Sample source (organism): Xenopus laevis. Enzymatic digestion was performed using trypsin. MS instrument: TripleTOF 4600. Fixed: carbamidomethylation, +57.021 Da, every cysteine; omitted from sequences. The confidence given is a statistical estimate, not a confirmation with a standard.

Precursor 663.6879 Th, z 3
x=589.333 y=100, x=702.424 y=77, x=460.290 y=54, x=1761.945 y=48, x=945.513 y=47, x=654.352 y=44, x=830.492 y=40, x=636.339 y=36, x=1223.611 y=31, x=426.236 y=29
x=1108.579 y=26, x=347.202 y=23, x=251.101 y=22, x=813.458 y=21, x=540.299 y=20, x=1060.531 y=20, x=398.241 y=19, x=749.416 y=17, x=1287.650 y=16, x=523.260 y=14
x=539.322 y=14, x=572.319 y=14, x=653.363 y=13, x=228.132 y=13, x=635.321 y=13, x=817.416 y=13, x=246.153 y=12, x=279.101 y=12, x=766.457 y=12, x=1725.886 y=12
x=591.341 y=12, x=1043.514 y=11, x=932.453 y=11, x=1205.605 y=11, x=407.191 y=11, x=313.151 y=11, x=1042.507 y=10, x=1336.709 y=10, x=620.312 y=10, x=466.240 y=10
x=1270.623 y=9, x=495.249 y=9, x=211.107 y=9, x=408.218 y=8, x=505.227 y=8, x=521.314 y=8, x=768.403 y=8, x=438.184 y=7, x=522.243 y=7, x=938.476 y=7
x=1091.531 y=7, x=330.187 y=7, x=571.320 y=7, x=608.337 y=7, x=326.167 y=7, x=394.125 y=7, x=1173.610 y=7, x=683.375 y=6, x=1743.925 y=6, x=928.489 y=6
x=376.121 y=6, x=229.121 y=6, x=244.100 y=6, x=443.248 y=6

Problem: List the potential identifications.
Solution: LNPGTGLIDYDQLELTAR
Confidence: high
Other possibilities: none found

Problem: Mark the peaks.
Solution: {"y2 +AR": 246.15, "y3 +T": 347.20, "y4 +L": 460.29, "y5 +E": 589.33, "y6 +L": 702.42, "y8 +DQ": 945.51, "y9 +Y": 1108.58, "y10 +D": 1223.61, "y17++": 938.48, "b2 +LN": 228.13, "b7": 653.36, "b8 +I": 766.46, "y5-H2O": 571.32, "y7-NH3": 813.46, "y8-NH3": 928.49, "y9-NH3": 1091.53, "y16-H2O": 1743.93, "b2-NH3": 211.11, "b6-NH3": 523.26, "b7-NH3": 636.34, "b8-NH3": 749.42, "b16-H2O": 1725.89, "int ID": 229.12, "int DY": 279.10, "int PGTG": 313.15, "int DYD": 394.13, "int PGTGL": 426.24, "int PGTGLI": 539.32}

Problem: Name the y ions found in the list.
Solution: y2, y3, y4, y5, y6, y8, y9, y10 and y17.

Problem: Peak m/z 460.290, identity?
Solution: Identity of m/z 460.290: y4 - the last 4 residues (LTAR), charge 1+.

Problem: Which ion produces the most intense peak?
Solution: That peak, m/z 589.333, is y5: the last 5 residues (ELTAR), charge 1+.